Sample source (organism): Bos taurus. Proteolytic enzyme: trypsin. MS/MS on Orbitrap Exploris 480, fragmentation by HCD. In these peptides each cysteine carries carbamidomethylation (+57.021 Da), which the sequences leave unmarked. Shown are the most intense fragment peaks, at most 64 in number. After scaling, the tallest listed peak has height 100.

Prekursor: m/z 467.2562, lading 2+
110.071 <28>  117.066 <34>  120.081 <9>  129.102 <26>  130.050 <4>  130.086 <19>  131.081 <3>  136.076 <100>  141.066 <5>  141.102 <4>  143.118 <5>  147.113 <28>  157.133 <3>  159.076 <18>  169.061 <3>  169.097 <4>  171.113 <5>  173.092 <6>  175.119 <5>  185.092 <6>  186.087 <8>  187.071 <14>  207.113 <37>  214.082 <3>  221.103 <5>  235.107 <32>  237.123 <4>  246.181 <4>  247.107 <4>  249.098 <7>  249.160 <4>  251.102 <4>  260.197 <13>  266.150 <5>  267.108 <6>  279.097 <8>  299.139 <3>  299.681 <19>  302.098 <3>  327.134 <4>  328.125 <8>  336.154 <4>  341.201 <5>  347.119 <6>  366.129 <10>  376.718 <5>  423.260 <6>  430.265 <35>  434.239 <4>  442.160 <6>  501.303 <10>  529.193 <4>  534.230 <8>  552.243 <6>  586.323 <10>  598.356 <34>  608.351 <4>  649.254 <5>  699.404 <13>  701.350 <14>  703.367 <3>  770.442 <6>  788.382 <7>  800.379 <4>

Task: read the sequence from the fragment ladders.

Since the precursor at m/z 467.2562 has charge 2+, its neutral mass is 932.498 Da.

y ladder as read from the C-terminus, with water plus a proton (19.018) as the base:
y1 147.113: +128.095 = K
y2 246.181: +99.068 = V
y4 430.265: +184.084 = perhaps P + S (order unknown)
y5 501.303: +71.038 = A
y6 598.356: +97.053 = P
y7 699.404: +101.048 = T
y8 770.442: +71.038 = A
Interval from the last y ion to the full peptide (MH+): 163.06 = Y

Reading the b ions from the N-terminus, with a proton (1.007) as the start:
b2 235.107: +234.100 = perhaps A + Y, or F + S, or H + P (order unknown)
b3 336.154: +101.047 = T

Reading, N- to C-terminus: YATPA<gap 184.084>VK (unresolved stretches are given as masses).

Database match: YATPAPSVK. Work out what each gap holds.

PS weighs 184.085, for the gap of 184.084.
Total: 932.497 Da calculated, 932.498 Da from the precursor.

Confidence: secure, 99%
Annotated peaks:
129.10: y1-18
130.09: y1-17
136.08: Y immonium
141.10: internal PA-28
147.11: y1
169.10: internal PA
173.09: internal AT
185.09: internal PS
207.11: a2
235.11: b2
246.18: y2
266.15: internal PAP
299.68: y6(2+)
336.15: b3
341.20: y7-18(2+)
376.72: y8-18(2+)
430.27: y4
501.30: y5
598.36: y6
699.40: y7
770.44: y8